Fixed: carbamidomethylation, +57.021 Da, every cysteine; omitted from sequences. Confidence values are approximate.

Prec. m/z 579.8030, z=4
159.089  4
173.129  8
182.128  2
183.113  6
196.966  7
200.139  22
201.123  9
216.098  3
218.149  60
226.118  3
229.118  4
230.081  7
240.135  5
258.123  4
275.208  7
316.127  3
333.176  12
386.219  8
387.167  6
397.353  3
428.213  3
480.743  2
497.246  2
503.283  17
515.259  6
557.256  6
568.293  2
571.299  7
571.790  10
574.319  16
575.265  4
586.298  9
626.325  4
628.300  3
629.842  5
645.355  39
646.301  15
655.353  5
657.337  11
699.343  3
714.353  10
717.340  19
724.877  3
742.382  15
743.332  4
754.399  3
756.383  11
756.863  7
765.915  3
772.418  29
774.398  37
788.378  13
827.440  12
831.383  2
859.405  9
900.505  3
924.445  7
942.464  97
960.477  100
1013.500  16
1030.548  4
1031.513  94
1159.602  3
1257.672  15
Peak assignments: 173.129 [internal TV-CO] | 183.113 [internal TV-H2O] | 201.123 [internal TV] | 229.118 [internal VE] | 240.135 [b2-H2O] | 275.208 [y2] | 480.743 [b10 2+] | 557.256 [b5-H2O] | 571.299 [b12-NH3 2+] | 575.265 [b5] | 628.300 [b6-H2O] | 646.301 [b6] | 699.343 [b7-H2O] | 717.340 [b7] | 754.399 [y7-H2O] | 772.418 [y7] | 788.378 [b8] | 827.440 [y16-NH3 2+] | 859.405 [b9] | 900.505 [y8] | 942.464 [b10-H2O] | 960.477 [b10] | 1257.672 [y11]
ID: KEDTTAAAATVVEEKPAEAEKK - probable
Explained intensity: 44%; Bond coverage: 10 of 21; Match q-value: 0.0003; Protein: Calpain catalytic domain-containing protein (SMACR_04079, A0A8S8ZMG9); Protein's organism: Sordaria macrospora; Neutral mass: 2315.183 Da
Further peaks fit a co-eluting peptide: KAWEAAGIDAK (2+, m/z 580.31): 200.139 [b2] | 218.149 [y2] | 333.176 [y3] | 386.219 [b3] | 503.283 [y5] | 515.259 [b4] | 574.319 [y6] | 586.298 [b5] | 645.355 [y7] | 657.337 [b6] | 714.353 [b7] | 774.398 [y8] | 1013.500 [b10] | 1031.513 [y10]

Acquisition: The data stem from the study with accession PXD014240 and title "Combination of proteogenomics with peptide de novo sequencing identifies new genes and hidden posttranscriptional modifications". Species sampled: Sordaria macrospora. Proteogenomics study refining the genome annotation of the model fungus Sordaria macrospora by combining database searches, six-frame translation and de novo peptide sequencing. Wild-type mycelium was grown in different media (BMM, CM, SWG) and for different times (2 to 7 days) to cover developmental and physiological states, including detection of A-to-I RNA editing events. Sample details: strain: R19027 (wild type); genotype: wild type; genome: PRJNA391581; material: mycelium; time: 7 days; medium: BMM liquid medium; method: trypsin digestion, pH 8. Digestion of the proteins employed trypsin.